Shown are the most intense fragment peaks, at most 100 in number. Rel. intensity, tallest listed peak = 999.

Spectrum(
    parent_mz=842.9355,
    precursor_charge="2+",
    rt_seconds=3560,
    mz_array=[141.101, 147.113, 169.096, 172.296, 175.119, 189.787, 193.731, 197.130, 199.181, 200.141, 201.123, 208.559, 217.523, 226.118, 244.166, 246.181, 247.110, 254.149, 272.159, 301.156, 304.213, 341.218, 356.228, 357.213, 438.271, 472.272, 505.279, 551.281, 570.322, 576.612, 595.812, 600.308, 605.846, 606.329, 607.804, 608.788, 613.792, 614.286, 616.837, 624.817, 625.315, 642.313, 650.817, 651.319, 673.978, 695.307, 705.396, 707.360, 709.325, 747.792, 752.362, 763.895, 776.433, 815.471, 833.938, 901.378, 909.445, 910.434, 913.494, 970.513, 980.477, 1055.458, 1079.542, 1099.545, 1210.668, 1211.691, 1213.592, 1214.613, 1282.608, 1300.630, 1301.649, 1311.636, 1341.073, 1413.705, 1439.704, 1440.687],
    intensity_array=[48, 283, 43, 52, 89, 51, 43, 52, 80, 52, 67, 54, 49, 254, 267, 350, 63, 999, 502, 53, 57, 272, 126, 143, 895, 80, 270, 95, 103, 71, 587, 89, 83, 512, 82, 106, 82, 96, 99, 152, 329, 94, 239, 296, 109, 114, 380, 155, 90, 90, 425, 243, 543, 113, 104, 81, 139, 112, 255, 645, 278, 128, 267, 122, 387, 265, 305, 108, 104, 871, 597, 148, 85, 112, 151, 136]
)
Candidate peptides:
1. ASLLSNEGHAVTMQVK (99%)
Mass error: -2.9 ppm
Intensity explained: 56%
Bonds covered: 14 of 15
Stretches of unproven order: A1-S2
Ion assignments:
147.113: y1+
201.123: int(SL)
244.166: a3+
246.181: y2+
254.149: b3-H2O+
272.159: b3+
356.228: y3-H2O+
357.213: y3-NH3+
472.272: b5+
505.279: y4+
606.329: y5+
642.313: y12-NH3++
650.817: y12++
651.319: y12++ isotope
705.396: y6+
707.360: y13++
763.895: y14++
776.433: y7+
833.938: prec-H2O++
909.445: b9+
913.494: y8+
970.513: y9+
980.477: b10+
1079.542: b11+
1099.545: y10+
1213.592: y11+
1282.608: y12-H2O+
1300.630: y12+
1311.636: b13+
1413.705: y13+
1439.704: b14+

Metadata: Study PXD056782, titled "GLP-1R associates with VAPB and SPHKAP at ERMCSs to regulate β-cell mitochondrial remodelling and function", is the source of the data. The sample under study is from Rattus norvegicus. Experimental condition: material: beta cell line (insulinoma cells); extract: anti-FLAG co-immunoprecipitate, on-bead tryptic digest. Enzyme used for proteolysis: trypsin. Fragmentation by HCD; spectra measured on Q Exactive.